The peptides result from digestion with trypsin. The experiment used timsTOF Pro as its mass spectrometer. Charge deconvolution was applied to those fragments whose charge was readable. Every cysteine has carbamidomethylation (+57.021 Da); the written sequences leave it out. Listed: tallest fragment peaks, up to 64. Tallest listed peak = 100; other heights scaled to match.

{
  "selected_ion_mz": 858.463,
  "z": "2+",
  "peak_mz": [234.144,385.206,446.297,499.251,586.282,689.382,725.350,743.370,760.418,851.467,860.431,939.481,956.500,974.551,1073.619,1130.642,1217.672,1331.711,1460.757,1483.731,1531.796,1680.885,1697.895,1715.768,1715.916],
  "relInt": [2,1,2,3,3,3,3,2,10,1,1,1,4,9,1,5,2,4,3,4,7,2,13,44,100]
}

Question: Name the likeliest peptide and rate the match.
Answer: ALAENSGVK(hib)ANEVISK
Estimated probability: 90%
Also possible: none in contention

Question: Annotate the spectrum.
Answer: 234.144 y2 | 385.206 b4 | 446.297 y4 | 499.251 b5 | 586.282 b6 | 689.382 y6 | 725.350 b8-NH3 | 760.418 y7 | 939.481 b9-NH3 | 956.500 b9 | 974.551 y8 | 1073.619 y9 | 1130.642 y10 | 1217.672 y11 | 1331.711 y12 | 1460.757 y13 | 1531.796 y14 | 1715.916 precursor

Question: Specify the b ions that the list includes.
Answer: b4, b5, b6 and b9.

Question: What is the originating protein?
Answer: T-complex protein 1 subunit theta (Cct8, P42932), residues 451 to 466; it is shared, with other genes numbering 1.

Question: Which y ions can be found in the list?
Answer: y2, y4, y6, y7, y8, y9, y10, y11, y12, y13 and y14.